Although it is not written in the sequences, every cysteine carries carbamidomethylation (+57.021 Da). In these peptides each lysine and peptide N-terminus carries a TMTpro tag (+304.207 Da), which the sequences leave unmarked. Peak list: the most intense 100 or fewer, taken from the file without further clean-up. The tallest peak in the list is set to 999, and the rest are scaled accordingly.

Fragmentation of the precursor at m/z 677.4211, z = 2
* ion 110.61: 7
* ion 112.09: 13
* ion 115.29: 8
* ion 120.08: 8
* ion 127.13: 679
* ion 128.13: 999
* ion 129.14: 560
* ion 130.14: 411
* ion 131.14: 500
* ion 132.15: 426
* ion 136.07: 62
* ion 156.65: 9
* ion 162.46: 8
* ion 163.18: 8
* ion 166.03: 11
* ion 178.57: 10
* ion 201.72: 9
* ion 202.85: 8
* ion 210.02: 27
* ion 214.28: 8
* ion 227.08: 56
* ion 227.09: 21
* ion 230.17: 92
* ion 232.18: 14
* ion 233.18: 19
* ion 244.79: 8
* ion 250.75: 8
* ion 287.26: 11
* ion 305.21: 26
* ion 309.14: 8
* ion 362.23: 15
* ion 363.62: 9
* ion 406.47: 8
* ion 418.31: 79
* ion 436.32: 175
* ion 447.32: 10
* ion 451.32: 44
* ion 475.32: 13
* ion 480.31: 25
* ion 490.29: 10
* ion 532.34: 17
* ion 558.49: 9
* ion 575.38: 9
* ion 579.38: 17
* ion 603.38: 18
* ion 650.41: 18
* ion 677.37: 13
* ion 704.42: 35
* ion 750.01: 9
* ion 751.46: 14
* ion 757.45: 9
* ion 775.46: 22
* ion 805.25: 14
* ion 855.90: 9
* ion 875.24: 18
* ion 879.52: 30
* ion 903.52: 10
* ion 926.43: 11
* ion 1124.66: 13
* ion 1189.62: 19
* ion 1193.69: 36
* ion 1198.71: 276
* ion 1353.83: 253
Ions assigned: y1 +K (451.32), y3 +GA (579.38), y4 +A (650.41), y5 +T (751.46), y7 +GA (879.52), b1 +G (362.23), b2 +L (475.32), b3 +G (532.34), b4 +A (603.38), b5 +T (704.42), b6 +A (775.46), b8 +GA (903.52), b6-H2O (757.45), a2 (447.32), a4 (575.38), parent (1353.83), cleaved tag (305.21), reporter ion (127.13), reporter ion (128.13), reporter ion (129.14), reporter ion (130.14), reporter ion (131.14), reporter ion (132.15)
Assignment: GLGATAGAK [50%]; or GIGATAGAK [50%]
Mass alone cannot separate the I and L versions.

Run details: The sample analysed here came from Rattus norvegicus. Digested with trypsin. MS instrument: Orbitrap Exploris 480. The peak lists were processed by MaxQuant, which moves fragments of known charge to their 1+ m/z.